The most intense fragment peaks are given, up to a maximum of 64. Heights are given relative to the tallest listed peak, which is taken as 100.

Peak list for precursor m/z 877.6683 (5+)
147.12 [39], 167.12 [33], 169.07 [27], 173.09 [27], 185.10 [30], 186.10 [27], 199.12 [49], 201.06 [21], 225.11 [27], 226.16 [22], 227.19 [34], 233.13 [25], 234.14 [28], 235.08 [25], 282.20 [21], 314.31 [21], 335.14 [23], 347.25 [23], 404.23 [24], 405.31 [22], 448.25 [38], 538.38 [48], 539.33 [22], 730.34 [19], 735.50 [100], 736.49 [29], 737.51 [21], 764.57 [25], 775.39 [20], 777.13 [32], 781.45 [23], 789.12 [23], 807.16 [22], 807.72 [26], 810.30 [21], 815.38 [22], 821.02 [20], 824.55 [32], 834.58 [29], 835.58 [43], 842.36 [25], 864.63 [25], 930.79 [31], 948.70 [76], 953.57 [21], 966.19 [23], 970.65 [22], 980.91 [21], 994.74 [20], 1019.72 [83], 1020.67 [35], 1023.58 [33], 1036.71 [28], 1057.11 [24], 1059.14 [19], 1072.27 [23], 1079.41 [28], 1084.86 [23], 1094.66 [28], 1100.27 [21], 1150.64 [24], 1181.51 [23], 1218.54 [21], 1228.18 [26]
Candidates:
1. LLSHSLLVTLAC[+57.0215]HHPSDFTPAVH[+57.0215]ASLDKFLANVSTVLTSK, 25%
2. LLSHSLLVTLAC[+57.0215]H[+57.0215]HPSDFTPAVHASLDKFLANVSTVLTSK, 15%
3. LLSHSLLVTLAC[+57.0215]HH[+57.0215]PSDFTPAVHASLDKFLANVSTVLTSK, 15%
4. LLSHSLLVTLAC[+57.0215]HHPSDFTPAVHASLD[+57.0215]KFLANVSTVLTSK, 5%
5. something else, 40%
Localization is not certain.
Observed mass: 4383.305 Da
Assignments, taking the likeliest candidate:
mz,ion
147.12,y1
199.12,a2
227.19,b2
234.14,y2
314.31,b3
335.14,y3
448.25,y4
538.38,b5
539.33,b5 13C
735.50,y7
736.49,y7 13C
764.57,b7
834.58,y8
835.58,y23^3 or a8
864.63,b23^3
948.70,y9
980.91,y27^3
994.74,y18^2
1019.72,y10
1020.67,y10 13C

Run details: Protease: trypsin. MS2 fragmentation method: HCD. Expect fragment mass errors of up to 0.5 m/z.